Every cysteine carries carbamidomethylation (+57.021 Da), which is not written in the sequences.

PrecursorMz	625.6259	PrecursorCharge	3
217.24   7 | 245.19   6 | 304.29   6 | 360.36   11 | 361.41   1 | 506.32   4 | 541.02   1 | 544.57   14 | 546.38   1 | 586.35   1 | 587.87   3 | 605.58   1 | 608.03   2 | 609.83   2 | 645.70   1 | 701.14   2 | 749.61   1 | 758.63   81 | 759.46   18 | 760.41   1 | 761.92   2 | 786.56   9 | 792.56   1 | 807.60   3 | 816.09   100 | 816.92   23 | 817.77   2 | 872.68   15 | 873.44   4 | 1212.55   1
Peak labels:
y2: 304.29
y10 2+: 587.87
y13 2+: 758.63
y13 3+: 506.32
y14 2+: 816.09
y14 3+: 544.57
y15 2+: 872.68
b2: 245.19
b3: 360.36
b5: 586.35
b14 2+: 786.56
a2: 217.24
b3 iso1: 361.41
Plausible peptides: {"MLDPEDMVNSVKPDER": "90%"}
Cleavages seen: 6 of 15
From protein: Alpha-actinin, sarcomeric (CGI_10003110, K1RH58)
Protein's organism: Magallana gigas
Precursor neutral mass: 1873.856 Da

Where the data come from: Taxon: Magallana gigas. Proteins were subjected to digestion with trypsin. Fragment masses are of low resolution, good to about 0.5 m/z.